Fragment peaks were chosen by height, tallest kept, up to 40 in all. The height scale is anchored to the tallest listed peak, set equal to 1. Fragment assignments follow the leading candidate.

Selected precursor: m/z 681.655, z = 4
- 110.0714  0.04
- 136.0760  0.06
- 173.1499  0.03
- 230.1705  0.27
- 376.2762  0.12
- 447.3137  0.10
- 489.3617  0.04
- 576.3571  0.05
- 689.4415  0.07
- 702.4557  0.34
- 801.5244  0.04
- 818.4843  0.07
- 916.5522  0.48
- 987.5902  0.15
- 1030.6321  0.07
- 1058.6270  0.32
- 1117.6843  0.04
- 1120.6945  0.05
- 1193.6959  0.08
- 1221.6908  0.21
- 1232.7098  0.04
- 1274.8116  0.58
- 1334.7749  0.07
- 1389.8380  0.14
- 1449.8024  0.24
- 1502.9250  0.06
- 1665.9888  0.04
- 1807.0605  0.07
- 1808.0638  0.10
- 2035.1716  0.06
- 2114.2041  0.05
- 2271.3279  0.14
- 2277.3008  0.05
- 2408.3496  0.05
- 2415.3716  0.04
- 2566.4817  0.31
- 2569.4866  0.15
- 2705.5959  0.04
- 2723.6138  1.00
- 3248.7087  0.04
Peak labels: 1274.8116 y7+ | 916.5522 b4+ | 702.4557 b2+ | 1058.6270 b6+ | 230.1705 intact tag | 1221.6908 b7+ | 987.5902 b5+ | 376.2762 y1+ | 447.3137 y2+ | 1193.6959 a7+ | 1334.7749 b8+ | 1030.6321 a6+ | 689.4415 y4+ | 818.4843 y5+ | 136.0760 immonium Y | 576.3571 y3+ | 801.5244 b3+
Candidates, best first: {"[TMT6plex]-K[TMT6plex]DVDAAYLNK[TMT6plex]VELEAK[TMT6plex] isolated at M+1": "90%"}
Calculated monoisotopic mass: 2721.6088 Da | Backbone bonds with an ion: 13 of 15 | Observed mass: 2722.591 Da (M+1 peak) | Order not fixed by the main ion series: K1-D2, K10-V11

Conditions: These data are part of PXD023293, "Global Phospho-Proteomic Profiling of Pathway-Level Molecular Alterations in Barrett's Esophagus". Sample organism: Homo sapiens. Sample details: material: esophageal biopsy; multiplexed: Barrett's esophagus, paired adjacent normal and non-Barrett's control biopsies. Cleavage enzyme: trypsin. Spectra were acquired on Q Exactive HF-X. Note that fragments of known charge are reported as if singly charged.